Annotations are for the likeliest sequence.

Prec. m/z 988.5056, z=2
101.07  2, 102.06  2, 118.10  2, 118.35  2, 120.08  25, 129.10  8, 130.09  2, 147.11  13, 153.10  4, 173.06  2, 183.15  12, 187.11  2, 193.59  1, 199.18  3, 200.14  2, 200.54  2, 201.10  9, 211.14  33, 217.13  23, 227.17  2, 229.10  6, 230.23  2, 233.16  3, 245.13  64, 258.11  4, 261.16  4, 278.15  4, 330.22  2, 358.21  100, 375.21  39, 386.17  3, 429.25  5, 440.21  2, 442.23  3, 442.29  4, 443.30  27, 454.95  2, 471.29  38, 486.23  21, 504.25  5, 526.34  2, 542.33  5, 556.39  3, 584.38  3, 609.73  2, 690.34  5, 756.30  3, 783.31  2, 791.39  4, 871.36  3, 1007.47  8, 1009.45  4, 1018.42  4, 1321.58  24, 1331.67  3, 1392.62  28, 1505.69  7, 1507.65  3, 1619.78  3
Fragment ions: 147.11 y1; 278.15 y2; 375.21 y3; 504.25 y4; 690.34 y6; 791.39 y7; 1007.47 y9; 1321.58 y12; 1392.62 y13; 211.14 b2; 358.21 b3; 471.29 b4; 584.38 b5; 129.10 y1-H2O; 130.09 y1-NH3; 486.23 y4-H2O; 183.15 a2; 330.22 a3; 443.30 a4; 556.39 a5; 187.11 internal SV; 199.18 internal LI-CO; 201.10 internal PM-CO; 217.13 internal PF-CO; 227.17 internal LI; 229.10 internal PM; 233.16 internal FL-CO; 245.13 internal PF; 258.11 internal EQ; 261.16 internal FL; 386.17 internal AGEQ; 542.33 internal PFLIA; 101.07 Q immonium; 102.06 E immonium; 120.08 F immonium
ID: IPFLIAGEQSETSVEPMK, 99%
PTMs: none
Chemical formula: C88H142N20O29S
Calculated monoisotopic mass: 1974.9972 Da
Precursor mass error: -0.3 ppm
Matched intensity: 89%
Bonds covered: 12 of 17
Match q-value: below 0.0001
Source protein: Microcystin LR degradation protein MlrC (HMPREF9195_01394, A0AA87NPS9)
Precursor neutral mass: 1974.997 Da
Order not shown by the fragments: I1-P2, G7-Q9, S10-E11, S13-V14

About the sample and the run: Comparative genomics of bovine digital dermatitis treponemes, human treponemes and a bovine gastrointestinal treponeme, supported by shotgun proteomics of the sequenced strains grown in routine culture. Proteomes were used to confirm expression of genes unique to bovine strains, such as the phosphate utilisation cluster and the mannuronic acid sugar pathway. Conditions of this sample: material: cell pellet. Enzymatic digestion was performed using trypsin. Data acquired on Q Exactive.